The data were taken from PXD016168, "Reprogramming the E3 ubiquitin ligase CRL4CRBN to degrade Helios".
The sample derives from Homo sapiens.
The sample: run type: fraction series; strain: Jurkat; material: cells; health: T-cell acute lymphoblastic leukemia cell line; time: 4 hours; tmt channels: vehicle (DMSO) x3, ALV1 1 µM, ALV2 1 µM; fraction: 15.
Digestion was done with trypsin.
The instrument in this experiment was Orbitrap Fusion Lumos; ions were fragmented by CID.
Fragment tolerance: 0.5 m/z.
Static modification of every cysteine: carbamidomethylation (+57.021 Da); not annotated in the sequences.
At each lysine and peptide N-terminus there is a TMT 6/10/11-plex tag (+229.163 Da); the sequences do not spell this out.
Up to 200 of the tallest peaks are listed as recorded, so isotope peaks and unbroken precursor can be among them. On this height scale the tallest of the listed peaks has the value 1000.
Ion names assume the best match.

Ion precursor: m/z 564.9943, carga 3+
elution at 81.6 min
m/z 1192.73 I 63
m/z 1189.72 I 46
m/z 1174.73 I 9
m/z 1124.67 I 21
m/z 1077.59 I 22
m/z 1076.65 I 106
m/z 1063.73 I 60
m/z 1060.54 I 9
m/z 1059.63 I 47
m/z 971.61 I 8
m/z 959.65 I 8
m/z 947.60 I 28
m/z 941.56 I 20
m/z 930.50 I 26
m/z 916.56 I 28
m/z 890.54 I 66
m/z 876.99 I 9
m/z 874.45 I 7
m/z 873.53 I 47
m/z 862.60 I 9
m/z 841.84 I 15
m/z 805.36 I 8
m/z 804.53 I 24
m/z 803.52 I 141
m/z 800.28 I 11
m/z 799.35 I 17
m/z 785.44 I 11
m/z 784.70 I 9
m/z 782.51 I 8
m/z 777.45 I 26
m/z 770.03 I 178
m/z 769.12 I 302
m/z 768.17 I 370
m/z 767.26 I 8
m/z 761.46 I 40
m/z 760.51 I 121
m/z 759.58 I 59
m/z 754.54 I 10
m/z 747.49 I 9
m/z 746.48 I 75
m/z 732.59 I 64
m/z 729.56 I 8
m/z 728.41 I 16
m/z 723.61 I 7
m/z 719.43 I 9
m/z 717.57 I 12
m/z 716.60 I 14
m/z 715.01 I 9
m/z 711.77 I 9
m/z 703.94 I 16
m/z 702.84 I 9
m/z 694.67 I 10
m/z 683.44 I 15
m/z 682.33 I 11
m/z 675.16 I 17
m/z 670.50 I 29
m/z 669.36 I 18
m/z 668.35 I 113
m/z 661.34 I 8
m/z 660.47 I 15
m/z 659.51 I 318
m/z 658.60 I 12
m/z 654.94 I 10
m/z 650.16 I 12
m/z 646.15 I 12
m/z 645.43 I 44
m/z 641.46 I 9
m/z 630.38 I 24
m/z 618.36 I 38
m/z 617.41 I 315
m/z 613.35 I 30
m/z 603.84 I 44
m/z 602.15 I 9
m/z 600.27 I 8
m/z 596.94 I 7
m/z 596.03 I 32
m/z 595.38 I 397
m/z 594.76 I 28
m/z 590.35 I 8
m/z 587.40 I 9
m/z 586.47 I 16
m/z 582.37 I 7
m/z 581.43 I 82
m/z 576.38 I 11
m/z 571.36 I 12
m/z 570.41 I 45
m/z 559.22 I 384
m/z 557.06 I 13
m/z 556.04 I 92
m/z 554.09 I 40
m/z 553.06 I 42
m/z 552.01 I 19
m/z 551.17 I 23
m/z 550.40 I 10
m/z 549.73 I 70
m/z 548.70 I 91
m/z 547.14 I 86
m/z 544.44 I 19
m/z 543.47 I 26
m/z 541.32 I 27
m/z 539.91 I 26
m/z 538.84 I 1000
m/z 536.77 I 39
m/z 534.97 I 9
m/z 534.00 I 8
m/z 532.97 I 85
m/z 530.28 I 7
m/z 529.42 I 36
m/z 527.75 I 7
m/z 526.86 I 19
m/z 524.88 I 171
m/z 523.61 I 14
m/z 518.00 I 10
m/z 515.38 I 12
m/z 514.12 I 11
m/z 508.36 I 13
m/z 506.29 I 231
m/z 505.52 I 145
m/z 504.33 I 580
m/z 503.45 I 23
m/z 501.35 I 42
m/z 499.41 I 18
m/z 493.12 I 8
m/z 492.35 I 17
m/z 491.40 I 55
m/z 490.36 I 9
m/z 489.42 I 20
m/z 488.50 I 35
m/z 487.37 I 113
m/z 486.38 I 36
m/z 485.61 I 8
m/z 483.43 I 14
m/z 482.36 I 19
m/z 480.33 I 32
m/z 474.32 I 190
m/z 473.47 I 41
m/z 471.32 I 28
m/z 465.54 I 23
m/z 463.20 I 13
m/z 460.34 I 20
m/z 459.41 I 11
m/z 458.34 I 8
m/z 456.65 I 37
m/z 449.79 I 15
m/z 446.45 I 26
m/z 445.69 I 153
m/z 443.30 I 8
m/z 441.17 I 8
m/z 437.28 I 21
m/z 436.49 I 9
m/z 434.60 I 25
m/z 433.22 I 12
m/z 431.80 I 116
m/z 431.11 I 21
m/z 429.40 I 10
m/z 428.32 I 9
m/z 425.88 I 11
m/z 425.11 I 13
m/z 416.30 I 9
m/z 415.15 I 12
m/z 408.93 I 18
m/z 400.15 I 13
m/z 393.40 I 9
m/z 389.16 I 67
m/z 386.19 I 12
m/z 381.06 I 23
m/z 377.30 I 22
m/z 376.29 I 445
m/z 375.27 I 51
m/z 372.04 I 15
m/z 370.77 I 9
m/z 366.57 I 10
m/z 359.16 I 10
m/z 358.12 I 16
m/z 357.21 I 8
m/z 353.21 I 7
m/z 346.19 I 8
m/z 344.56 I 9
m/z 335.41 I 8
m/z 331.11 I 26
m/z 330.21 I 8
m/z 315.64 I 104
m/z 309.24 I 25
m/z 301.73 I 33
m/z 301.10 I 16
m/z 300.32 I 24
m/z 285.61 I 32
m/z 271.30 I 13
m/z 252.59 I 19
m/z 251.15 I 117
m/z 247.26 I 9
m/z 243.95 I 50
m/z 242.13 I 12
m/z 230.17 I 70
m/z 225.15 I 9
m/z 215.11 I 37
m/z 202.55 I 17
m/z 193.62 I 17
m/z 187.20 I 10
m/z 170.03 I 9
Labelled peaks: 376.29 y1+ | 504.33 y2+ | 617.41 y3+ | 746.48 y4+ | 803.52 y5+ | 916.56 y6+ | 1063.73 y7+ | 1192.73 y8+ | 501.35 b2+ | 251.15 b2++ | 630.38 b3+ | 315.64 b3++ | 777.45 b4+ | 890.54 b5+ | 445.69 b5++ | 947.60 b6+ | 474.32 b6++ | 1076.65 b7+ | 538.84 b7++ | 1189.72 b8+ | 595.38 b8++ | 659.51 b9++ | 486.38 y2-H2O+ | 487.37 y2-NH3+ | 613.35 b3-NH3+ | 559.22 parent-H2O+++ | 377.30 y1+ isotope | 488.50 y2-NH3+ isotope | 505.52 y2+ isotope | 618.36 y3+ isotope | 747.49 y4+ isotope | 804.53 y5+ isotope | 1077.59 b7+ isotope
Suggested sequence: RN[Deamidated]EFLGELQK (98%)
PTMs: deamidation on N2 | Molecular formula: C70[13C]8H127N17[15N]2O22 | Precursor mass error: -0.1 ppm | Intensity explained: 51% | Cleavages seen: 8 of 9 | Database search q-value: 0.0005 | Observed mass: 1691.961 Da | Order taken from the database: R1-N2